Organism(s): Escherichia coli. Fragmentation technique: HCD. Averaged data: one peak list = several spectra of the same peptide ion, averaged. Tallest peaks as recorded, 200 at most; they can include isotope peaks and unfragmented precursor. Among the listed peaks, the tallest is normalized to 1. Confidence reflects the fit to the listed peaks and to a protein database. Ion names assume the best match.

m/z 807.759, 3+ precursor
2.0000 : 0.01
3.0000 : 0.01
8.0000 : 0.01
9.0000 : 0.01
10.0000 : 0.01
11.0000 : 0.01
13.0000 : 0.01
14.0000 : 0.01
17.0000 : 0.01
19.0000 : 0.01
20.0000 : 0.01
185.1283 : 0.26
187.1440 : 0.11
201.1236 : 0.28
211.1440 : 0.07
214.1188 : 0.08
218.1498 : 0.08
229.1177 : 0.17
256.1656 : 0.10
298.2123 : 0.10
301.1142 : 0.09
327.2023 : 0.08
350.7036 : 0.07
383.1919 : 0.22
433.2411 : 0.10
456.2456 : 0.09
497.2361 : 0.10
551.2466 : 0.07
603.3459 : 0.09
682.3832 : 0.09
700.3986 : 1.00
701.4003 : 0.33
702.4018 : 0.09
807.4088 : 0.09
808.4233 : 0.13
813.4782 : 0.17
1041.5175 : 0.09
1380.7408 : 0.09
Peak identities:
m/z 185.1283: internal AL
m/z 201.1236: a2
m/z 211.1440: internal LP
m/z 218.1498: y2
m/z 229.1177: b2
m/z 301.1142: internal DNA
m/z 350.7036: y8²⁺
m/z 383.1919: internal PGLD
m/z 433.2411: y5
m/z 456.2456: b4
m/z 497.2361: internal PGLDN
m/z 603.3459: y7
m/z 682.3832: y8-H2O
m/z 700.3986: y8
m/z 701.4003: y8 isotope
m/z 702.4018: y8 2nd isotope
m/z 813.4782: y9
m/z 1041.5175: b10
m/z 1380.7408: y15
Ranked matches: {"DLNLDATINAPGLDNALPGLGGTAK": 0.90}
Explained intensity: 82%
Backbone bonds with an ion: 8 of 24
Organism: Escherichia coli
Order not fixed by the main ion series: D1-L2, N3-L4, D5-A10, P11-A16, G19-L20, G21-T23, A24-K25